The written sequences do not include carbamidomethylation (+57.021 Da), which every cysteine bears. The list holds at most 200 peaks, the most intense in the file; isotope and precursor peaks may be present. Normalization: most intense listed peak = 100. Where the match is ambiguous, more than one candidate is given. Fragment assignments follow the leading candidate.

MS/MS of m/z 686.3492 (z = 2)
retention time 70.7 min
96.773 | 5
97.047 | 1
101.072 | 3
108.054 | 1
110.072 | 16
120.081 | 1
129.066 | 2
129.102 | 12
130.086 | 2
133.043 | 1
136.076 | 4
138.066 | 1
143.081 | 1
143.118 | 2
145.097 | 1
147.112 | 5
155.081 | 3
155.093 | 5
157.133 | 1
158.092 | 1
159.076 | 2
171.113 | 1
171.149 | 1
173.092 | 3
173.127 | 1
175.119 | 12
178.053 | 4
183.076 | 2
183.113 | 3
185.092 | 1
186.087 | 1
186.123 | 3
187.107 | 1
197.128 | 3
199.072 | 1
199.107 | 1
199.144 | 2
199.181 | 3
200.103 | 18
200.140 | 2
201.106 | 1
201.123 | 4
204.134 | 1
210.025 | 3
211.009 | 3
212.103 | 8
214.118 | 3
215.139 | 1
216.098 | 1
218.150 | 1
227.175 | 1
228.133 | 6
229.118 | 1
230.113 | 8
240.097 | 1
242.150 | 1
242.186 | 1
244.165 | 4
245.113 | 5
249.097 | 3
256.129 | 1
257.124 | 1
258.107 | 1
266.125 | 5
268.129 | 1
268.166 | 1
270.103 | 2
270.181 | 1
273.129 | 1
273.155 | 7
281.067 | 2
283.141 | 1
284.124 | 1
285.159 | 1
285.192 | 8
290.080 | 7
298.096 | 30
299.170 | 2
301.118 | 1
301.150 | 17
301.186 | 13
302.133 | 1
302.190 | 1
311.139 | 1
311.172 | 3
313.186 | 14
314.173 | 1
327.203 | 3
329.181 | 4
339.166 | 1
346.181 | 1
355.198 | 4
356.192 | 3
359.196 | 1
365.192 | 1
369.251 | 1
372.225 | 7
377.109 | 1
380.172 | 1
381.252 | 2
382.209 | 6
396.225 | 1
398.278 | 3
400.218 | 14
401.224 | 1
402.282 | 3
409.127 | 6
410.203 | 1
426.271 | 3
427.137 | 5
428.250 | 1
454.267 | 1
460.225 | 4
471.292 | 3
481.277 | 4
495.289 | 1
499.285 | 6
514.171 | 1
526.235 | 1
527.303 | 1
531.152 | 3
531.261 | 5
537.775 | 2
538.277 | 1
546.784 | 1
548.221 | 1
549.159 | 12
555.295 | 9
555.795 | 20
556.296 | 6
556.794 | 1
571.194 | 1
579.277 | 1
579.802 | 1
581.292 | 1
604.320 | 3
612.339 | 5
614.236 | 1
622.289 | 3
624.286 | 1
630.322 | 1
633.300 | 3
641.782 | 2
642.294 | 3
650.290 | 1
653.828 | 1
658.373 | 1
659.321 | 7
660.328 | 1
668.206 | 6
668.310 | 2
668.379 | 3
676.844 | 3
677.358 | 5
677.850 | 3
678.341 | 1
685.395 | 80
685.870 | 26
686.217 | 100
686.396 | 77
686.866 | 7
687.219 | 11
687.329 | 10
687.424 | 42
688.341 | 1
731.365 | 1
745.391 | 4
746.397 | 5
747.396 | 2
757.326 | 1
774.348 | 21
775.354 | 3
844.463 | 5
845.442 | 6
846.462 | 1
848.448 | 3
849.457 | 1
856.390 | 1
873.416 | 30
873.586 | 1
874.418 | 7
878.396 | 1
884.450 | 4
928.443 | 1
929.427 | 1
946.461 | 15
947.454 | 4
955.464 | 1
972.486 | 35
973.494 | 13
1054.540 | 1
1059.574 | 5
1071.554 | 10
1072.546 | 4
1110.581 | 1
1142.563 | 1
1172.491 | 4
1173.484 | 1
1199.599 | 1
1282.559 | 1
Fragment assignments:
y_1: 175.119
y_3: 346.181
y_4: 460.225
y_5: 531.261
y_6: 659.321
y_7: 774.348
y_8: 873.416
y_9: 972.486
y_10: 1071.554
b_2: 173.092
b_3: 230.113
b_4: 301.150
b_5: 400.218
b_6: 499.285
y_1-NH3: 158.092
y_6-NH3: 642.294
y_7-NH3: 757.326
y_8-NH3: 856.390
y_9-NH3: 955.464
b_2-H2O: 155.081
b_3-H2O: 212.103
b_4-H2O: 283.141
b_5-H2O: 382.209
b_6-H2O: 481.277
a_2: 145.097
a_4: 273.155
a_5: 372.225
a_6: 471.292
int. GAV: 228.133
int. AVV: 270.181
int. VVD: 314.173
int. GAVV: 327.203
int. TGAV: 329.181
int. AVVV: 369.251
imm Q: 101.072
b_5 13C: 401.224
y_6 13C: 660.328
y_7 13C: 775.354
y_8 13C: 874.418
y_9 13C: 973.494
Likeliest peptide: ATGAVVVDQANGNR
Posterior probability: 99%
PTMs: none | Bonds covered: 11 of 13 | Measured neutral mass: 1370.684 Da

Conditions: Proteins were cut into peptides with trypsin. Which instrument and fragmentation? Q Exactive and HCD.